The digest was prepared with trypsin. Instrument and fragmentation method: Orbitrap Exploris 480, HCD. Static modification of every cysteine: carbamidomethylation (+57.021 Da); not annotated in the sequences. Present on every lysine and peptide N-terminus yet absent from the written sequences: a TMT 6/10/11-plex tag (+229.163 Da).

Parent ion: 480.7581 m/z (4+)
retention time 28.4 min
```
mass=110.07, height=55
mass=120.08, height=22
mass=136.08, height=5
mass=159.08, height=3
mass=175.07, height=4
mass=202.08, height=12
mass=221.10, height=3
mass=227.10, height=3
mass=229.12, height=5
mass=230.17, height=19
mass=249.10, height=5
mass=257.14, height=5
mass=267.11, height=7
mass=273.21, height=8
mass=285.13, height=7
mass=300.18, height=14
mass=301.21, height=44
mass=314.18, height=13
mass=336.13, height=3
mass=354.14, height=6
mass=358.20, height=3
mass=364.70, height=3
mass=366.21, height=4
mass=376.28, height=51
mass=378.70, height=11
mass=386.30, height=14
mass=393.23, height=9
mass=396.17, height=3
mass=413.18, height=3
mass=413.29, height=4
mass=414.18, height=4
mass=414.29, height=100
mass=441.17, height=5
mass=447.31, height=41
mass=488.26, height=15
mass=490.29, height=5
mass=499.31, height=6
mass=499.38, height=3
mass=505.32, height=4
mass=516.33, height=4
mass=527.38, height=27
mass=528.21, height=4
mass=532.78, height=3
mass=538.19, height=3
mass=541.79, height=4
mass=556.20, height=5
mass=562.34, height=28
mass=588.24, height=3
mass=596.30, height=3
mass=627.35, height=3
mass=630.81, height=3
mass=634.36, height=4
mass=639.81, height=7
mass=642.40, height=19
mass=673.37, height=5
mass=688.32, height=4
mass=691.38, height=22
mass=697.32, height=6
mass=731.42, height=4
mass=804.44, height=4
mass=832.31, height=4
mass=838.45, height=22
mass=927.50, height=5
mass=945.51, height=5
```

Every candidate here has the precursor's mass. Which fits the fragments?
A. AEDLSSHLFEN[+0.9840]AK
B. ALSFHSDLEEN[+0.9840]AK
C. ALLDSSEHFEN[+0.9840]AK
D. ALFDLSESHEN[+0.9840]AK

ALLDSSEHFEN[+0.9840]AK, candidate C. Matched b and y ion counts: 7 for A, 7 for B, 15 for C and 6 for D.

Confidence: 0.99
Interpreted peaks: imm H = 110.07, imm F = 120.08, int(SS) = 175.07, int(LD) = 229.12, intact tag = 230.17, int(EH-H2O) = 249.10, int(HF-CO) = 257.14, int(EH) = 267.11, a1 = 273.21, int(HF) = 285.13, b1 = 301.21, int(SEH-H2O) = 336.13, int(SEH) = 354.14, y1 = 376.28, a2 = 386.30, int(EHF-H2O) = 396.17, int(EHF) = 414.18, b2 = 414.29, int(SSEH) = 441.17, y2 = 447.31, y6²⁺ = 488.26, a3 = 499.38, b3 = 527.38, b8-H2O²⁺ = 532.78, b8²⁺ = 541.79, y3 = 562.34, y8²⁺ = 596.30, y9-H2O²⁺ = 630.81, y9²⁺ = 639.81, b4 = 642.40, y4-H2O = 673.37, y10-H2O²⁺ = 688.32, y4 = 691.38, y10²⁺ = 697.32, y5 = 838.45, b7-H2O = 927.50, b7 = 945.51